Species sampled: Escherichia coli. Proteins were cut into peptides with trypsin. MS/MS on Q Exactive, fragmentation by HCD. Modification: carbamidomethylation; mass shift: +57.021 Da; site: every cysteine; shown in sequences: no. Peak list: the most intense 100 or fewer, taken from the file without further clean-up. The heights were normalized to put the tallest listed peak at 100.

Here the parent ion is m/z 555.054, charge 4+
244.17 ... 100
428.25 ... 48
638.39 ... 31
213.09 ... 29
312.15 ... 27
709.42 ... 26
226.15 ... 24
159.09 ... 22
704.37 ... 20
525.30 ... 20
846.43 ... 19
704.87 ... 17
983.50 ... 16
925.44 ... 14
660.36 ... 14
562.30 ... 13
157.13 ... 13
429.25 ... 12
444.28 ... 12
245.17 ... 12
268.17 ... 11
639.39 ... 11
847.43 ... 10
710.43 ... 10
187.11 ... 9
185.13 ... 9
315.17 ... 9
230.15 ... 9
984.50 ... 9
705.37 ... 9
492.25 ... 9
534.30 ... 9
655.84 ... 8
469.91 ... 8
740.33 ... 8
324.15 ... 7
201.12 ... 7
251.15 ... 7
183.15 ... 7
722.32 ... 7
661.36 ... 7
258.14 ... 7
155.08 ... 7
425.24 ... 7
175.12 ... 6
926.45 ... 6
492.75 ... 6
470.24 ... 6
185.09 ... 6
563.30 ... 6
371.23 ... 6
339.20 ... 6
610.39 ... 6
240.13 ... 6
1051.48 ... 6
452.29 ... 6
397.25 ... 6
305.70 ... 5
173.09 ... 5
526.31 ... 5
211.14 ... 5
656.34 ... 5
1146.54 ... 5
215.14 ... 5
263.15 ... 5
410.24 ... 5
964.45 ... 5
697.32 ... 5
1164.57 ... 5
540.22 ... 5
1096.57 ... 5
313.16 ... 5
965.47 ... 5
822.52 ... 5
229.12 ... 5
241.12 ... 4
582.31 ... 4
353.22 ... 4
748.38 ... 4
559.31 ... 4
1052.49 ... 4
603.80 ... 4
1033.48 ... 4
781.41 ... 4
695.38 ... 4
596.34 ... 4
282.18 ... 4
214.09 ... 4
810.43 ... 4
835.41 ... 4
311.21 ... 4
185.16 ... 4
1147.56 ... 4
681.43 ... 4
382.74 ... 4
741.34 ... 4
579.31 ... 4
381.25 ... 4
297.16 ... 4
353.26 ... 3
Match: KEIGPLATPDVLHWTDSLPK
Certainty: confident, 99%
Modified residues: none
Chemical formula: C102H161N25O30
Calculated mass: 2216.1841 Da
Explained intensity: 79%
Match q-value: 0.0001
From protein: Acetyl-coenzyme A synthetase (acs, Q8X5T5)
Protein's organism: Escherichia coli
What each peak is:
m/z 244.17: y2
m/z 428.25: b4
m/z 638.39: b6
m/z 213.09: internal PD
m/z 312.15: internal PDV
m/z 709.42: b7
m/z 226.15: y2-H2O
m/z 159.09: imm W
m/z 704.37: y12++
m/z 525.30: b5
m/z 846.43: y7
m/z 704.87: y12++ 13C
m/z 983.50: y8
m/z 660.36: y6
m/z 562.30: internal PDVLH
m/z 157.13: internal LA-CO
m/z 429.25: b4 13C
m/z 444.28: y4
m/z 245.17: y2 13C
m/z 268.17: internal IGP
m/z 639.39: b6 13C
m/z 847.43: y7 13C
m/z 710.43: b7 13C
m/z 185.13: internal LA
m/z 230.15: a2
m/z 984.50: y8 13C
m/z 705.37: y12++ 13C2
m/z 492.25: y8++
m/z 655.84: y11++
m/z 469.91: y12+++
m/z 324.15: internal HW
m/z 201.12: internal SL
m/z 251.15: internal LH
m/z 183.15: internal PL-CO
m/z 661.36: y6 13C
m/z 258.14: b2
m/z 155.08: internal GP
m/z 425.24: internal PDVL
m/z 492.75: y8++ 13C
m/z 470.24: y12+++ 13C
m/z 185.09: internal PD-CO
m/z 563.30: internal PDVLH 13C
m/z 371.23: b3
m/z 339.20: internal GPLA
m/z 610.39: a6
m/z 240.13: b2-H2O
m/z 173.09: internal AT
m/z 211.14: internal PL
m/z 656.34: y11++ 13C
m/z 263.15: b5++
m/z 410.24: b4-H2O
m/z 540.22: internal HWTD
m/z 1096.57: y9
m/z 313.16: internal PDV 13C
m/z 241.12: b2-NH3
m/z 353.22: b3-H2O
m/z 748.38: internal PDVLHW
m/z 559.31: y5
m/z 781.41: y14-H2O++
m/z 282.18: internal PLA
m/z 214.09: internal PD 13C
m/z 681.43: a7
m/z 381.25: internal IGPL